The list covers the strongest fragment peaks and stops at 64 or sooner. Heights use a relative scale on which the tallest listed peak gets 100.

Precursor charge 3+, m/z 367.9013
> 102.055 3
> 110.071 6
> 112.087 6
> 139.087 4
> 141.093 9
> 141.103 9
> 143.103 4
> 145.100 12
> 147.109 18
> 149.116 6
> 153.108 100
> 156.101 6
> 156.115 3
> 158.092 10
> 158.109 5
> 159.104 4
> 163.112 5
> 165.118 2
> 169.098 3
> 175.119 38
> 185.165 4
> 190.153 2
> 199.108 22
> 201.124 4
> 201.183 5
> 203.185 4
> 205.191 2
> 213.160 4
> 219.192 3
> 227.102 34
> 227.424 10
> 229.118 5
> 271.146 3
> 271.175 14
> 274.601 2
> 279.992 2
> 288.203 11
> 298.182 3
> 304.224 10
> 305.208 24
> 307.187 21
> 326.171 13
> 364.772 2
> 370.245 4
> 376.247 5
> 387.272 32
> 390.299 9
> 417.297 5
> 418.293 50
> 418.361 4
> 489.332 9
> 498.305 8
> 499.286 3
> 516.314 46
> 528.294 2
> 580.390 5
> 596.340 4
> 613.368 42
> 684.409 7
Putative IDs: {"[iTRAQ8plex]-LAPEVLR": 0.50, "[iTRAQ8plex]-IAPEVLR": 0.25, "[iTRAQ8plex]-LAPEVIR": 0.25}
These differ only by I and L, which have the same mass.
Observed mass: 1100.682 Da
Annotation (best match):
- 102.055: E immonium
- 112.087: R-NH3 immonium
- 141.103: internal AP-CO
- 158.092: y1-NH3+
- 169.098: internal AP
- 175.119: y1+
- 185.165: internal VL-CO
- 199.108: internal PE-CO
- 201.124: internal EV-CO
- 213.160: internal VL
- 227.102: internal PE
- 229.118: internal EV
- 271.175: y2-NH3+
- 288.203: y2+
- 298.182: y5-H2O++
- 307.187: y5++
- 326.171: internal PEV
- 370.245: y3-NH3+
- 387.272: y3+
- 390.299: a1+
- 418.293: b1+
- 489.332: b2+
- 498.305: y4-H2O+
- 499.286: y4-NH3+
- 516.314: y4+
- 596.340: y5-NH3+
- 613.368: y5+
- 684.409: y6+

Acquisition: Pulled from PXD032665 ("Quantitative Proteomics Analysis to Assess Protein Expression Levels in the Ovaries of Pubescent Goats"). Derived from Capra hircus. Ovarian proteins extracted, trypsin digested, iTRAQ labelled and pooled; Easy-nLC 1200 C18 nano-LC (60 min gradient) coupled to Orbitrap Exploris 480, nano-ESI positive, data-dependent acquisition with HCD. Conditions of this sample: strain: Anhui white goat; material: ovary; itraq mix: prepubertal and pubertal ovaries. Protease for the digest: trypsin.